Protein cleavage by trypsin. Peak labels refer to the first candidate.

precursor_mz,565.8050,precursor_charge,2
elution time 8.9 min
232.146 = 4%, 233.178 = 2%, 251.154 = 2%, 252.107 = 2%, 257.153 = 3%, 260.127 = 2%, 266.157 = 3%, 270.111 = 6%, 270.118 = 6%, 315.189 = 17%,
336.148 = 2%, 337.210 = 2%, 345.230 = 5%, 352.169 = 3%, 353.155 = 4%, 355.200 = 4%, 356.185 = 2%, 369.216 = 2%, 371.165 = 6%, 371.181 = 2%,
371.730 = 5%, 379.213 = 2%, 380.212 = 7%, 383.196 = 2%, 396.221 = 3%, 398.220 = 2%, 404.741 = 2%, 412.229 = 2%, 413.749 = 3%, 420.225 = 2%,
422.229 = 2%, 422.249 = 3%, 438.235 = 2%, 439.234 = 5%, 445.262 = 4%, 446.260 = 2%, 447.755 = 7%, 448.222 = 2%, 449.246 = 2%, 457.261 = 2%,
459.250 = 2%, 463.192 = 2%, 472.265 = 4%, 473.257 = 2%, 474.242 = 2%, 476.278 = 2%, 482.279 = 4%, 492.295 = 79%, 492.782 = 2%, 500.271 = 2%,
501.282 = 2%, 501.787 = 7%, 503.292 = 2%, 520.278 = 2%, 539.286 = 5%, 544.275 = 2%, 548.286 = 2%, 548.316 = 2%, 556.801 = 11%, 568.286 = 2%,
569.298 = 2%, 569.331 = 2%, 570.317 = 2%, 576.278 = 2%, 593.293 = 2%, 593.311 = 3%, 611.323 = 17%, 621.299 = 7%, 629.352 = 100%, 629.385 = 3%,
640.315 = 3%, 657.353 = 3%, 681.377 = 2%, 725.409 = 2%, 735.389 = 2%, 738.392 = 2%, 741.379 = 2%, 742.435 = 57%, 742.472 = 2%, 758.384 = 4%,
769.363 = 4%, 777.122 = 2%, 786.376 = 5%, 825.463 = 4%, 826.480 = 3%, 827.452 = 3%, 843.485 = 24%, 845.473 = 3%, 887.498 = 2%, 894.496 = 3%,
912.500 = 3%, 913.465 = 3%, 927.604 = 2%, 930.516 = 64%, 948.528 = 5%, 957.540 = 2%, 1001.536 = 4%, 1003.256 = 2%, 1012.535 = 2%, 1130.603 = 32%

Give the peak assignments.
345.230 -> y(3) +LGR | 492.295 -> y(4) +F | 629.352 -> y(5) +H | 742.435 -> y(6) +L | 843.485 -> y(7) +T | 422.249 -> y(7)^2+ | 930.516 -> y(8) +S | 1001.536 -> y(9) +A | 501.282 -> y(9)^2+ | 786.376 -> b(7) | 725.409 -> y(6)-17 | 825.463 -> y(7)-18 | 912.500 -> y(8)-18 | 270.111 -> b(3)-18 | 621.299 -> b(6)-18 | 260.127 -> a(3) | 758.384 -> a(7) | 556.801 -> precursor-18^2+ | 1130.603 -> precursor | 398.220 -> internal LHF | 439.234 -> internal STLH

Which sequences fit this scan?
EASTLHFLGR - secure

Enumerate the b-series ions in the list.
b7.

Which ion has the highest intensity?
The identity of the m/z 629.352 peak is y(5): the last 5 residues (HFLGR), charge 1+.

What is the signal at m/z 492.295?
Ion y(4) is the peak at m/z 492.295: the last 4 residues (FLGR), charge 1+.